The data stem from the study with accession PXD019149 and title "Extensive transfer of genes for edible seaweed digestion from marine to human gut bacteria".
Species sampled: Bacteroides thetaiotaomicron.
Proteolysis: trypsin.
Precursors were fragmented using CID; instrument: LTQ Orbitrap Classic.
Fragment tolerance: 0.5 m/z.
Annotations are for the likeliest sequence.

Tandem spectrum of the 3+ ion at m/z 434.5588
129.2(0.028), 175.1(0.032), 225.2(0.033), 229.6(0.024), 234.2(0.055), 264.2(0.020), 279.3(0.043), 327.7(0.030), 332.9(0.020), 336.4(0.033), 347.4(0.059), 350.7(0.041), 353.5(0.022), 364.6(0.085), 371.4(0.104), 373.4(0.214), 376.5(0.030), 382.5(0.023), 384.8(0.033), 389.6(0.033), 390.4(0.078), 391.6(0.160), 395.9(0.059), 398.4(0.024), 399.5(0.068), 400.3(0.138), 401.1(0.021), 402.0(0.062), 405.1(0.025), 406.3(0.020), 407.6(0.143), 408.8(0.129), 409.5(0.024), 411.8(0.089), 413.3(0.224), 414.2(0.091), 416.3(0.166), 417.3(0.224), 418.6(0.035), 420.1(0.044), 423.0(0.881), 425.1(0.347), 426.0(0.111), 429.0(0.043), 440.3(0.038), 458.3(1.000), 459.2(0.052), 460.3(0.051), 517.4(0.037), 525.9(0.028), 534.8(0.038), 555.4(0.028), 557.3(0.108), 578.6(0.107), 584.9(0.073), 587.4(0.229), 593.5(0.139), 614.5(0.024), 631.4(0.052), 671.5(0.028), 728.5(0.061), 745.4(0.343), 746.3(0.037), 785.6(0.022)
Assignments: 234.2 [y2]; 371.4 [y3]; 458.3 [y4]; 557.3 [y5]; 671.5 [y6]; 336.4 [y6²⁺]; 785.6 [y7]; 587.4 [y11²⁺]; 347.4 [b3]; 517.4 [b5]; 631.4 [b6]; 745.4 [b7]; 373.4 [b7²⁺]; 423.0 [b8²⁺]; 440.3 [y4-H2O]; 578.6 [b11²⁺ or y11-H2O²⁺]; 459.2 [y4 M+1]; 746.3 [b7 M+1]
Possible peptides:
#1 KAM(+15.99)IGNNVSHSK, very strong
Elemental formula: C53H92N18O18S
Calculated monoisotopic mass: 1300.6558 Da
Error: -0.9 ppm
Explained intensity: 51%
Bonds covered: 8 of 11
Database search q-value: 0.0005
Measured neutral mass: 1300.655 Da
Stretches of unproven order: A2-M3, I4-G5, S11-K12